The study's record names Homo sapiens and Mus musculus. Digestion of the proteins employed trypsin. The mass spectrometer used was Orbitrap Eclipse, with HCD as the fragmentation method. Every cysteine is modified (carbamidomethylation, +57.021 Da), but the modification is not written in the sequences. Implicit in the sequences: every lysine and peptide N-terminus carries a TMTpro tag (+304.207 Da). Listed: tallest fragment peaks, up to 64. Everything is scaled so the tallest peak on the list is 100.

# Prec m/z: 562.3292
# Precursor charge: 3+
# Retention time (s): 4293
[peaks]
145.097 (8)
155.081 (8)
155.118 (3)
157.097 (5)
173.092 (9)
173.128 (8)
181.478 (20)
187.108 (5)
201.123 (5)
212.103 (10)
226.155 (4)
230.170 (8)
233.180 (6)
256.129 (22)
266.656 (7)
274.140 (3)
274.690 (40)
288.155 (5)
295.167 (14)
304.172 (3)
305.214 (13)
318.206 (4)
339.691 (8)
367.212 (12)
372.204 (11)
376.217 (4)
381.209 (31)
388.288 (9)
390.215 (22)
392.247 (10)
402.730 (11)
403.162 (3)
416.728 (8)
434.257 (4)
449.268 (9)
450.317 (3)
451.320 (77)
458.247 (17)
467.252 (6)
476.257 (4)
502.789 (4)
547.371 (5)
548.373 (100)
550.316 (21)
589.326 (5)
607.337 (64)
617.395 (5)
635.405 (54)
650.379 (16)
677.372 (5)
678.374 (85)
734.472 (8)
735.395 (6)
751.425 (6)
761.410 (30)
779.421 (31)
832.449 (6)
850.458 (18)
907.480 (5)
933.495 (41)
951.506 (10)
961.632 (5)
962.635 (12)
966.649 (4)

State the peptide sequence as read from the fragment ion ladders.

Neutral mass 1683.966 Da (precursor m/z 562.3292, 3+).

We read the y series from the C-terminus, starting from water plus a proton (19.018):
y1 451.320: +432.302 = K(+304.21)
y2 548.373: +97.053 = P
y3 635.405: +87.032 = S
y4 734.472: +99.067 = V
How far from the last y ion to MH+? 950.50 = an unresolved gap

b ladder, read from the N-terminal end, beginning with a proton (1.007):
b1 392.247: +391.240 = S with the terminal +304.21
b2 449.268: +57.021 = G
b3 550.316: +101.048 = T
b4 607.337: +57.021 = G
b5 678.374: +71.037 = A
b6 779.421: +101.047 = T
b7 850.458: +71.037 = A
b8 951.506: +101.048 = T

SGTGATATVSPK matches; calculated mass 1683.965 Da.

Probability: 99%
Assignments: int AT-CO at 145.097; int AT-H2O at 155.081; int AT at 173.092; int TV-CO at 173.128; int VS at 187.108; int TV at 201.123; int TAT-H2O at 256.129; int TAT at 274.140; y2²⁺ at 274.690; int TVS at 288.155; intact tag at 305.214; y3²⁺ at 318.206; b1 at 392.247; b2 at 449.268; y1 at 451.320; y2 at 548.373; b3 at 550.316; b4-H2O at 589.326; b4 at 607.337; y3-H2O at 617.395; y3 at 635.405; a5 at 650.379; b5 at 678.374; y4 at 734.472; a6 at 751.425; b6-H2O at 761.410; b6 at 779.421; b7-H2O at 832.449; b7 at 850.458; b8-H2O at 933.495; b8 at 951.506